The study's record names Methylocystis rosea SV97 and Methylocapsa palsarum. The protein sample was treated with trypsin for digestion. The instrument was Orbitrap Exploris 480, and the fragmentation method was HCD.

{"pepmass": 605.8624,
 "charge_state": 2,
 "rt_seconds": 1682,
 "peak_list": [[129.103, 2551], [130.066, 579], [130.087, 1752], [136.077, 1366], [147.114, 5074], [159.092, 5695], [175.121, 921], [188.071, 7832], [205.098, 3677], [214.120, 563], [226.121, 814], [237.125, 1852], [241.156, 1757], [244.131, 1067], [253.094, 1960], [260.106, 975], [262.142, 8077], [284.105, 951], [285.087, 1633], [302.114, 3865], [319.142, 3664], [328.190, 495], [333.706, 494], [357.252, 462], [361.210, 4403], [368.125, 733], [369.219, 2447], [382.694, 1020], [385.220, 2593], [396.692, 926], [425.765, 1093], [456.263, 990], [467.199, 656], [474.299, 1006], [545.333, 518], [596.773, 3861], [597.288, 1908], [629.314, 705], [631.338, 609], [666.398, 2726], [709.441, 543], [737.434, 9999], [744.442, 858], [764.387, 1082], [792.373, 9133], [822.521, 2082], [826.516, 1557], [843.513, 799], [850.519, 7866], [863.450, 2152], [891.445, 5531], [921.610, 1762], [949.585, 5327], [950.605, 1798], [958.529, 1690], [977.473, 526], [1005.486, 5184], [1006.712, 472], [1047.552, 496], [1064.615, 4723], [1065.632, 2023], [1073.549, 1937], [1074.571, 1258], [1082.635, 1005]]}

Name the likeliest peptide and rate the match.
1. RIDAPLAIVDK, near certain

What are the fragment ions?
y1-H2O	129.103
y1-NH3	130.087
y1	147.114
y2-H2O	244.131
y2	262.142
int(IVD)	328.190
b6++	333.706
y3	361.210
b7++	369.219
b3	385.220
b8++	425.765
b4	456.263
y4	474.299
y5	545.333
b6	666.398
a7	709.441
b7	737.434
a8	822.521
y8	826.516
b8	850.519
b9	949.585
b10	1064.615

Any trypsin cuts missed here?
Missed sites: 1, after R1.

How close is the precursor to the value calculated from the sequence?
Error in ppm: +1.8 (calculated m/z 605.8613).

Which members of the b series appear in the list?
b3, b4, b6, b7, b8, b9 and b10.

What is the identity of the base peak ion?
The ion at m/z 737.434 is b7, corresponding to the first 7 residues (RIDAPLA), charge 1+.